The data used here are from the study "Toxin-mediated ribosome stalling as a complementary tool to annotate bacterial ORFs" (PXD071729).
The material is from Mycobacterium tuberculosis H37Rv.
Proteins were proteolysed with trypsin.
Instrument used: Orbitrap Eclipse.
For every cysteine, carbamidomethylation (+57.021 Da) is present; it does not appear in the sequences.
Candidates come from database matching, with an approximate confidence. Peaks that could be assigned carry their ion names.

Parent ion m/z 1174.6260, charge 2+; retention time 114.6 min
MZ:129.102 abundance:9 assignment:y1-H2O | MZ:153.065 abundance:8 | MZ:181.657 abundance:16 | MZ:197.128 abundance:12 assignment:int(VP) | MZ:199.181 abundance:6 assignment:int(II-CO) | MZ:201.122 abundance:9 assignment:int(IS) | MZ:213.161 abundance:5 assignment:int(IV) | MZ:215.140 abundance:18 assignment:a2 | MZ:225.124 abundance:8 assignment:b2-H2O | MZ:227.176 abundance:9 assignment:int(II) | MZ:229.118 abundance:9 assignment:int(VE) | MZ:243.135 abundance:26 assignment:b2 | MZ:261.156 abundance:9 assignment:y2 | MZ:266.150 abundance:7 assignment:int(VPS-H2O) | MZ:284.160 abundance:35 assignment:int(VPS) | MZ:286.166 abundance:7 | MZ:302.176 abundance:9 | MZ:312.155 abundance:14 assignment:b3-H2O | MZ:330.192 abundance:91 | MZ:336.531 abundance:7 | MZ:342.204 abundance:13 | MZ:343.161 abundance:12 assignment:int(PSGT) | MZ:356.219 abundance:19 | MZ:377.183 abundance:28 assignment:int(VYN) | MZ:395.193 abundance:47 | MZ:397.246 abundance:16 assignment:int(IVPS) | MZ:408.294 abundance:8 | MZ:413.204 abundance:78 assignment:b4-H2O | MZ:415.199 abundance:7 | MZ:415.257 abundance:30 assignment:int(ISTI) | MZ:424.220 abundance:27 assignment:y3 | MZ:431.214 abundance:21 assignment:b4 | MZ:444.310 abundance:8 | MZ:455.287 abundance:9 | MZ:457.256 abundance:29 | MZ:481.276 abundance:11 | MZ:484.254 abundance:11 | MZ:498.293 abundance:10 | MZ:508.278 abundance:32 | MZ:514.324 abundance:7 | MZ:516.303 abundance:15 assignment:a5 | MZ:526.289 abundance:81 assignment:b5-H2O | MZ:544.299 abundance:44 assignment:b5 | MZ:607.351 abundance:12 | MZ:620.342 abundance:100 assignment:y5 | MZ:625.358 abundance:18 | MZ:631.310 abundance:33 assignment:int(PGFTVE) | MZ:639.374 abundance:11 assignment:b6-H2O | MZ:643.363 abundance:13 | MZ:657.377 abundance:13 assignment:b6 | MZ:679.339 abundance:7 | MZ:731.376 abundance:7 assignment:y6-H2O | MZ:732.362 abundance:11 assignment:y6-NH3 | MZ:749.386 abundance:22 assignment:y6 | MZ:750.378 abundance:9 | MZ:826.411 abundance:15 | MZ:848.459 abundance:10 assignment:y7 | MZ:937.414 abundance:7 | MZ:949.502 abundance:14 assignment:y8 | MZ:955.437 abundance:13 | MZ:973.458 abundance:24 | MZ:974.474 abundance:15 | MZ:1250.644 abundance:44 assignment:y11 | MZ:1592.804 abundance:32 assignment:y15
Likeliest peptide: EISTIIVPSGTPGFTVEPVYNK
Reliability: confident, 99%
Other candidates: none in contention
PTMs: none
Elemental formula: C108H170N24O34
Monoisotopic mass: 2347.2311 Da
Precursor mass error: +2.7 ppm
Intensity explained: 63%
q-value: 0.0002
Protein match: Possible acyl-CoA dehydrogenase FadE19 (MMGC) (fadE19, I6Y0W5)
Species: Mycobacterium tuberculosis
Measured neutral mass: 2347.237 Da